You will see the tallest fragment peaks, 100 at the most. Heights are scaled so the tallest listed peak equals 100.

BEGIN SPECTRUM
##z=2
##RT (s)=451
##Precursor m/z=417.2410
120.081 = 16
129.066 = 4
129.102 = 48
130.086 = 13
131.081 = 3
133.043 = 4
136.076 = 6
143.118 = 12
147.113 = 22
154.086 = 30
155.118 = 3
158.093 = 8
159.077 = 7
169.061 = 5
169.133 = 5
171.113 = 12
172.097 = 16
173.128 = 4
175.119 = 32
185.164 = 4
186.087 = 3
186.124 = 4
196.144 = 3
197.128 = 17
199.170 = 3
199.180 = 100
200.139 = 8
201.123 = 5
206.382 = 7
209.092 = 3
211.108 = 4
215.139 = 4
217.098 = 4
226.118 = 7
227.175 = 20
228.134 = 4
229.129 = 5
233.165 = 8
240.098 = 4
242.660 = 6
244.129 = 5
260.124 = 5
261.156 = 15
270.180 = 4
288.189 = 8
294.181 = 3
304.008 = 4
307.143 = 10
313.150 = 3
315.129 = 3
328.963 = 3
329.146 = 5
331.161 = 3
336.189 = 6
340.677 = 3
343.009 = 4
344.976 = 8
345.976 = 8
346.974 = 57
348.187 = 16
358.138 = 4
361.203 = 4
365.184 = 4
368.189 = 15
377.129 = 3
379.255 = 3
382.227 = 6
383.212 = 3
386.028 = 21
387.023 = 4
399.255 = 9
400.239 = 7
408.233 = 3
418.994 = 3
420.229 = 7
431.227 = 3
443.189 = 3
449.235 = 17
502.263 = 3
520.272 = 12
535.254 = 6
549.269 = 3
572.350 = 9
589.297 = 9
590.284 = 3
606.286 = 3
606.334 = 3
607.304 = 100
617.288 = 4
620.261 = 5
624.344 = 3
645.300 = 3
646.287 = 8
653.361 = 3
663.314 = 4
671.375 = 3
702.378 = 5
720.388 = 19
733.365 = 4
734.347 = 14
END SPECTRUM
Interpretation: LLSATSNK
Reliability: 99%
Formula: C35H64N10O13
Share of listed intensity explained: 43%
Cleavages seen: 7 of 7
Protein: Astacin-like metalloendopeptidase (ASTL, Q6HA08)
Precursor neutral mass: 832.467 Da
Fragment annotation: y1 at 147.11, y2 at 261.16, y3 at 348.19, y4 at 449.24, y5 at 520.27, y6 at 607.30, y7 at 720.39, b2 at 227.18, y1-H2O at 129.10, y1-NH3 at 130.09, y2-NH3 at 244.13, y3-NH3 at 331.16, y4-H2O at 431.23, y5-H2O at 502.26, y6-H2O at 589.30, y6-NH3 at 590.28, y7-H2O at 702.38, a2 at 199.18, p-H2O++ at 408.23, internal SAT at 260.12
Probable second peptide in the scan: VAQDLC[+57.0215]K/2 at m/z 417.21, with b2 at 171.11, y2 at 307.14, y3 at 420.23, y4 at 535.25, y5 at 663.31, y6 at 734.35

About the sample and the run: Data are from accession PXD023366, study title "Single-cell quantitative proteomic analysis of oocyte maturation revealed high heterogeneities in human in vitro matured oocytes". Species: Homo sapiens. Conditions of this sample: material: oocyte (single cell); time: germinal vesicle stage; treatment: none (immature). Proteins were subjected to digestion with trypsin. Instrument used: Q Exactive HF. Fragmentation used: HCD.